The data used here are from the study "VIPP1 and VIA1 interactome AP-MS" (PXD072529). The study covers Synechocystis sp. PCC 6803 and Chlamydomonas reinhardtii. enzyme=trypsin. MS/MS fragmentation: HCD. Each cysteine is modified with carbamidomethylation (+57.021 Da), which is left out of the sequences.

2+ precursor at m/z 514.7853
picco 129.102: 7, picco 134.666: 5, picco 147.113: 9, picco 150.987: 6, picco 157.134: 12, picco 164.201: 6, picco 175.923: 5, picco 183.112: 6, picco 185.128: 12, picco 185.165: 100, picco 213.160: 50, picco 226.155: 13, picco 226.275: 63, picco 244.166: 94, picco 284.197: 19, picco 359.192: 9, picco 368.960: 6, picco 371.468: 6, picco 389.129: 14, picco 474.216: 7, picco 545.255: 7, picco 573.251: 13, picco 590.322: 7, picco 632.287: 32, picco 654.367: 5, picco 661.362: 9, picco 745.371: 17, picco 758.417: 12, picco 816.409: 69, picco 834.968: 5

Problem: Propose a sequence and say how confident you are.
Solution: VIAISADDPK
Posterior probability: 99%

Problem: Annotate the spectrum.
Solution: y1-H2O 129.102 | y1 147.113 | IA-CO internal 157.134 | IA internal 185.128 | a2 185.165 | b2 213.160 | y2-H2O 226.155 | y2 244.166 | b3 284.197 | y3 359.192 | SADD internal 389.129 | y4 474.216 | y5 545.255 | y6 632.287 | y7 745.371 | y8 816.409

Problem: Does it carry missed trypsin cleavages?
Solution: No missed cleavages.

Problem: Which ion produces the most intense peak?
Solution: The peak at m/z 185.165 is the ion a2, which here means the first 2 residues (VI), charge 1+, minus CO.

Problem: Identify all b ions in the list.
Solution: b2 and b3.